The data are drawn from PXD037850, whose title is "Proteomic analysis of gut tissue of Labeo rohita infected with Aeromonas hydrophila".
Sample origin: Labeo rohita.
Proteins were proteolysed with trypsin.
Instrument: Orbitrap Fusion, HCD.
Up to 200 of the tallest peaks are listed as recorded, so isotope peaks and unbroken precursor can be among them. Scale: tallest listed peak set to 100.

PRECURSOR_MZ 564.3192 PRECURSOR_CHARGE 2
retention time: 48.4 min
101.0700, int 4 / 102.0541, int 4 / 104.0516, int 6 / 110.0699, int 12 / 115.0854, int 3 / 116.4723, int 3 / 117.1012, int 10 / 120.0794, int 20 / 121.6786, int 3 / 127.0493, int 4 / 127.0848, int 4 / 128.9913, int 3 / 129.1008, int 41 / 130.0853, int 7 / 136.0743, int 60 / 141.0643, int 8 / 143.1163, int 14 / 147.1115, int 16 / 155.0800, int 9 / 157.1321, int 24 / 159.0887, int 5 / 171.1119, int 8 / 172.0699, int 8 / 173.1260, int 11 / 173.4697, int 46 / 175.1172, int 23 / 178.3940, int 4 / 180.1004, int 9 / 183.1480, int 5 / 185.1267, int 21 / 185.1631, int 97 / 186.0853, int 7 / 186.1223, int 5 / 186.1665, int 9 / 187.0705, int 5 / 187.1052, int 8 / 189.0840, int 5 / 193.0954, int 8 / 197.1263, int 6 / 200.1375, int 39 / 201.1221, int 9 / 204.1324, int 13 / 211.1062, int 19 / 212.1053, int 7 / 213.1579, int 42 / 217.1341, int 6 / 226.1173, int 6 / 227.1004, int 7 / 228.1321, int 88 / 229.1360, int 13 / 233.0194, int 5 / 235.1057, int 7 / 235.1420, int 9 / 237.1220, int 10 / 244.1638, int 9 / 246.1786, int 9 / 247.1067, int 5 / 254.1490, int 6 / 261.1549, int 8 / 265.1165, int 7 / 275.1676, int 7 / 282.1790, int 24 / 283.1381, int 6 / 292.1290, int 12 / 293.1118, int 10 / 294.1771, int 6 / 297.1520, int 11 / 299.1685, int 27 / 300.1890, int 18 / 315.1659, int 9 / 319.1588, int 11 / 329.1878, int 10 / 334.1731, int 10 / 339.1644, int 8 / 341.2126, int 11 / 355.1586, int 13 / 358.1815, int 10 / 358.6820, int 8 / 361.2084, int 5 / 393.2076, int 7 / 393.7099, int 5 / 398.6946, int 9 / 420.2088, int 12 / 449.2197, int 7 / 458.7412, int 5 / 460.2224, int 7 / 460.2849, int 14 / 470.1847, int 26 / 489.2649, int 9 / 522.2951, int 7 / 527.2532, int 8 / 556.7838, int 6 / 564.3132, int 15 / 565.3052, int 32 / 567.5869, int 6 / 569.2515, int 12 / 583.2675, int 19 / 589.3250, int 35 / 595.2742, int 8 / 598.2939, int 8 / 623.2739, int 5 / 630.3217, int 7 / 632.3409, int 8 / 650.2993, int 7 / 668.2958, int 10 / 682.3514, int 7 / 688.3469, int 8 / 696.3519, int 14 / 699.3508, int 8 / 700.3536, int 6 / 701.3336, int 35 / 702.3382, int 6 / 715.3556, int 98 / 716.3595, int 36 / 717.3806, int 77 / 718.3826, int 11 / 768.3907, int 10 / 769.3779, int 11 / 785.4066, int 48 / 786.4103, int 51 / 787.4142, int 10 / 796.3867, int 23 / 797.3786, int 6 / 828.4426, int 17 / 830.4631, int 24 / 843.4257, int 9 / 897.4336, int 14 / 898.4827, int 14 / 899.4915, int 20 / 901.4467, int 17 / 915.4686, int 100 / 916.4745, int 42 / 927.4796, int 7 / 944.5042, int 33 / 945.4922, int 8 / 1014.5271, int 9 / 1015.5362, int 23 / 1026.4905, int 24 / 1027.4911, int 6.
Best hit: IVSLPEQDVK (0.99)
Modified residues: none | Molecular formula: C50H86N12O17 | Precursor error: +0.4 ppm | Intensity explained: 30% | Bond coverage: 7 of 9 | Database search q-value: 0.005 | Protein match: Ran-specific GTPase-activating protein (ROHU_017506, A0A498NG76) | Residues: 120-129 | Protein's organism: Labeo rohita | Observed mass: 1126.624 Da
Fragment assignments:
915.4686: y8
715.3556: y6
185.1631: a2
916.4745: y8 isotope
213.1579: b2
129.1008: y1-H2O
716.3595: y6 isotope
470.1847: internal PEQD
282.1790: b3-H2O
300.1890: b3
828.4426: y7
147.1115: y1
564.3132: p^2+
355.1586: internal PEQ
569.2515: internal PEQDV
358.1815: y6^2+
489.2649: y4
186.1665: a2 isotope
246.1786: y2
358.6820: y6^2+ isotope
130.0853: y1-NH3
361.2084: y3
102.0541: immonium E
101.0700: immonium Q